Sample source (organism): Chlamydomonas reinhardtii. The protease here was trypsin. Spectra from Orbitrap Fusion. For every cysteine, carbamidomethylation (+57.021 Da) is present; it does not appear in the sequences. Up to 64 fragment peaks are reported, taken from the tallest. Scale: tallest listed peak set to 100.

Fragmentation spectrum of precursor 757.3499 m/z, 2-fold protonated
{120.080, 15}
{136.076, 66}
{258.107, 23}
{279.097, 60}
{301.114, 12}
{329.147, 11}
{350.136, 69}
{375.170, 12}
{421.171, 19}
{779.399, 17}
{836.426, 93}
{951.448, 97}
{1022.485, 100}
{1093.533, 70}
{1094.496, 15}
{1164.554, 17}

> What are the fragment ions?
y7 at 779.40; y8 +G at 836.43; y9 +D at 951.45; y10 +A at 1022.49; y11 +A at 1093.53; y12 +A at 1164.55; b2 +YD at 279.10; b3 +A at 350.14; b4 +A at 421.17; int(DAA) at 258.11; int(ADGG) at 301.11; int(DAAA) at 329.15; F immonium at 120.08; Y immonium at 136.08

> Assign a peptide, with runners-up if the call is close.
YDAAAADGGFVEATR
ID confidence: 0.99
Other contenders: none found